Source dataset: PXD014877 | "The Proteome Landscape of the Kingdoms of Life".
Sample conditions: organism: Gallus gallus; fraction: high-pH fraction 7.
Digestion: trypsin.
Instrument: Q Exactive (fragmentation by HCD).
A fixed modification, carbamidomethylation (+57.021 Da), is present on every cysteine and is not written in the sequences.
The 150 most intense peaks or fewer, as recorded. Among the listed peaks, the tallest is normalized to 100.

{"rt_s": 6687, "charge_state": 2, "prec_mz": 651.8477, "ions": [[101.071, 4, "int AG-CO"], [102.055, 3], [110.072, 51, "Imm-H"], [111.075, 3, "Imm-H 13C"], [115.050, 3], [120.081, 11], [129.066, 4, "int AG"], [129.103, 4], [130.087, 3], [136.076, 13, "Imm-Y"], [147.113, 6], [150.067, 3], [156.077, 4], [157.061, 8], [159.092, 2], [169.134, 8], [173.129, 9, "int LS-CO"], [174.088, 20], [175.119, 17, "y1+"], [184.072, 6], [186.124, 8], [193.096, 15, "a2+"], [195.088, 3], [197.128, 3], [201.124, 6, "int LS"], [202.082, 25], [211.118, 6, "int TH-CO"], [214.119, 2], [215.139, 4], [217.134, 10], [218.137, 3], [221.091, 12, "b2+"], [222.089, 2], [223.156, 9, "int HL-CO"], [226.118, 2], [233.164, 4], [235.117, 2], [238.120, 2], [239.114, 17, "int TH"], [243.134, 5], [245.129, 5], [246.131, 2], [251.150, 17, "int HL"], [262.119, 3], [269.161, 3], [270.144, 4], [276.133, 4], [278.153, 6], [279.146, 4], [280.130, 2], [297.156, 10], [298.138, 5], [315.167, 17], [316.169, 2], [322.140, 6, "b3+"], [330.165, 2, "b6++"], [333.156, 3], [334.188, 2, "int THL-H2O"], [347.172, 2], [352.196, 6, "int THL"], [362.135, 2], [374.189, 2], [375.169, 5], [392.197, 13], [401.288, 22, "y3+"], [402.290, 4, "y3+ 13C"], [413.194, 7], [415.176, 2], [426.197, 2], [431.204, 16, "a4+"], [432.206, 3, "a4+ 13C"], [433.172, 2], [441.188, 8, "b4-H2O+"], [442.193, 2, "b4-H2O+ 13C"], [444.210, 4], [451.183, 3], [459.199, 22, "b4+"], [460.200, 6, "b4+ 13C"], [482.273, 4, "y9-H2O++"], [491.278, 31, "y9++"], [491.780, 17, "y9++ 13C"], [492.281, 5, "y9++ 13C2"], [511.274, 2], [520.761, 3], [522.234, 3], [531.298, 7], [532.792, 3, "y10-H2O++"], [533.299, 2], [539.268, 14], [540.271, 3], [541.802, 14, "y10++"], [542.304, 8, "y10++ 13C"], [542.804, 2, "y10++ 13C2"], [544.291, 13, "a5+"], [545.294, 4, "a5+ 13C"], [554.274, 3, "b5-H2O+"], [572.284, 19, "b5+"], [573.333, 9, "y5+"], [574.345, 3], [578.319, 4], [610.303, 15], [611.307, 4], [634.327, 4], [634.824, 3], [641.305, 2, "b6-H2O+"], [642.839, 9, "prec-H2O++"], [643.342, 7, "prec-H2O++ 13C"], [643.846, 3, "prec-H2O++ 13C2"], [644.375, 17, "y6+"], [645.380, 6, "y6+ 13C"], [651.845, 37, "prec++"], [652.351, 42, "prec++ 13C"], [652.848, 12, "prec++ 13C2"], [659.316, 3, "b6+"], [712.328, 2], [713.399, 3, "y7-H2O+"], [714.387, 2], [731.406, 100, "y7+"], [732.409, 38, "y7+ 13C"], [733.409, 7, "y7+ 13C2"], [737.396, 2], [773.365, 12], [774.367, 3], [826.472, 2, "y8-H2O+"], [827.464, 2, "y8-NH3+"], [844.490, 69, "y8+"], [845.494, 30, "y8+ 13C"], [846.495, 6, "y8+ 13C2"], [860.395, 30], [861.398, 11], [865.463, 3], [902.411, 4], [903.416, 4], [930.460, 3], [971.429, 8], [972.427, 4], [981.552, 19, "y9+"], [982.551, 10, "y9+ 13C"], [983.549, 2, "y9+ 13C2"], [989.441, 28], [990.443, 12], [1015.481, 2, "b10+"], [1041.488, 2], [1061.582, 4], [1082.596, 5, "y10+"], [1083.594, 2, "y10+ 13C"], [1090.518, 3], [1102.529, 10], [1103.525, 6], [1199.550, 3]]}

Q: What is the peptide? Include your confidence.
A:
1. GYTHLSAGDLLR: fairly high

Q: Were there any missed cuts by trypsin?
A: No.

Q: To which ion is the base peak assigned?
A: Ion y7+ is the peak at m/z 731.406: the last 7 residues (SAGDLLR), charge 1+.

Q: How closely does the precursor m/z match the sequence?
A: The theoretical value, m/z 651.8437, yields a relative error of +6.2 ppm.